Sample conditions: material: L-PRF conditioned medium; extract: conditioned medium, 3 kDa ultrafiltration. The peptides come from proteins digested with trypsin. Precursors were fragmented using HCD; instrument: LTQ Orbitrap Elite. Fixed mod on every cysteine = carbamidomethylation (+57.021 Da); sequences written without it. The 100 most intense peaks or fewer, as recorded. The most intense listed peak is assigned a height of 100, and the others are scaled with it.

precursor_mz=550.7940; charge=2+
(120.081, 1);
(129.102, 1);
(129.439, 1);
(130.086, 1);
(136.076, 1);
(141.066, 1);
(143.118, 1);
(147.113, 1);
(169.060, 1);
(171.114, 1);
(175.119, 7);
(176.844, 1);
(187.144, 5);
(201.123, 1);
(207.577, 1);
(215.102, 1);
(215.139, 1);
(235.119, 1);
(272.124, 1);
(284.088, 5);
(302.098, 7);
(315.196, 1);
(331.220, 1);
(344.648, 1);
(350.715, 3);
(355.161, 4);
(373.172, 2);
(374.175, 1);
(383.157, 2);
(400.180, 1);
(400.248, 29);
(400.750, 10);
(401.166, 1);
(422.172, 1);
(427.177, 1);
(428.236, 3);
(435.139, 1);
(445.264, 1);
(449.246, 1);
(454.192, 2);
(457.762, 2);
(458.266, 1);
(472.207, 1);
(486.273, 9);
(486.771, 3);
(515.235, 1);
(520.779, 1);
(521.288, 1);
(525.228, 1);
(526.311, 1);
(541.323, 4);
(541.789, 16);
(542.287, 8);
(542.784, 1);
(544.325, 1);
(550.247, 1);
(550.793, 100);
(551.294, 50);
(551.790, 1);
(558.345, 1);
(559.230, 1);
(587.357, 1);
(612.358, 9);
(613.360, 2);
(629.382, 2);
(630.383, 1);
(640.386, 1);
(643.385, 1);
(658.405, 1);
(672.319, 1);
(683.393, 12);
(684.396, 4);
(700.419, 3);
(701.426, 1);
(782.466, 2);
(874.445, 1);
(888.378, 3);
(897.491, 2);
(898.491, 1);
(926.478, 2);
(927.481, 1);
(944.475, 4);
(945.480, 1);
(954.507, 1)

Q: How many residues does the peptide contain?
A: Residues: 10.

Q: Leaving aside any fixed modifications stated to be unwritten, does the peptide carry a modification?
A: No.

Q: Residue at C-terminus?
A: Arginine (R).

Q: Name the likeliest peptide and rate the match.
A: EGDVAALNRR
Reliability: 0.99

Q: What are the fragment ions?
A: precursor++ at 550.793, precursor++ isotope at 551.294, y7++ at 400.248, precursor-H2O++ at 541.789, y6-NH3+ at 683.393, y7++ isotope at 400.750, y5-NH3+ at 612.358, y9++ at 486.273, precursor-H2O++ isotope at 542.287, b3+ at 302.098, y1+ at 175.119, b3-H2O+ at 284.088, y4-NH3+ at 541.323, y6-NH3+ isotope at 684.396, y6+ at 700.419, y9++ isotope at 486.771, y6++ at 350.715, y3-NH3+ at 428.236, a4+ at 373.172, b4-H2O+ at 383.157, y8++ at 457.762, y5+ at 629.382, y5-NH3+ isotope at 613.360, b5-H2O+ at 454.192, b9+ at 926.478, y7-NH3+ at 782.466, y8-NH3+ at 897.491, y5++ at 315.196, y4+ at 558.345, y9-NH3+ at 954.507, b5+ at 472.207, b2-H2O+ at 169.060, precursor-H2O++ 2nd isotope at 542.784, VA-CO internal at 143.118, y6+ isotope at 701.426, b9+ isotope at 927.481, DV internal at 215.102, VA internal at 171.114, y8-NH3+ isotope at 898.491, b6-H2O+ at 525.228, b4+ at 401.166, y3+ at 445.264, y2+ at 331.220, y8-NH3++ at 449.246, GDV internal at 272.124, y8++ isotope at 458.266, y5+ isotope at 630.383, a4+ isotope at 374.175